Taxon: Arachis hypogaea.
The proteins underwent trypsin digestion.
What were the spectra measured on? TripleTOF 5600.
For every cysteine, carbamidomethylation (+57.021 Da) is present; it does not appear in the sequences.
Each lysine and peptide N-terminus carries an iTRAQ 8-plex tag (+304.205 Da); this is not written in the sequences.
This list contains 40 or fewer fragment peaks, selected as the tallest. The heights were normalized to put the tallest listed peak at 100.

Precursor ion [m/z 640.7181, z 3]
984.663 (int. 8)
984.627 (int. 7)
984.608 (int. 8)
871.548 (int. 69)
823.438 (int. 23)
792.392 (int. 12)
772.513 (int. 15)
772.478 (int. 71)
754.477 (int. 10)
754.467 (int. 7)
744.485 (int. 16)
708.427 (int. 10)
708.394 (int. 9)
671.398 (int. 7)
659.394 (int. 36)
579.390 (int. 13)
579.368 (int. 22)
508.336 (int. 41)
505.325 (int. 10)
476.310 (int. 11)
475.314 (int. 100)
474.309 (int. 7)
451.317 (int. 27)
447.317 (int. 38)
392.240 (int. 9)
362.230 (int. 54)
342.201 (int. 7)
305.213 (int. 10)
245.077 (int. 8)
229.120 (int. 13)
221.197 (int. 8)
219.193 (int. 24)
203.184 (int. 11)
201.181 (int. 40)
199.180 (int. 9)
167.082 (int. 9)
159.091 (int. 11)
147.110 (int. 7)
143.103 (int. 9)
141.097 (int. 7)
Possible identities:
1. GIPSLVLLDEAGK: 99%
Monoisotopic mass: 1919.1553 Da; Precursor mass error: -11.9 ppm; Bonds covered: 10 of 12; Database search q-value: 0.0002; Observed mass: 1919.132 Da; Order taken from the database: P3-S4, D9-E10
What each peak is: y1 at 451.317 | y2 at 508.336 | y3 at 579.368 | y5 at 823.438 | b1 at 362.230 | b2 at 475.314 | b4 at 659.394 | b5 at 772.478 | b6 at 871.548 | b7 at 984.627 | b5-H2O at 754.477 | a2 at 447.317 | a5 at 744.485 | internal-LLD at 342.201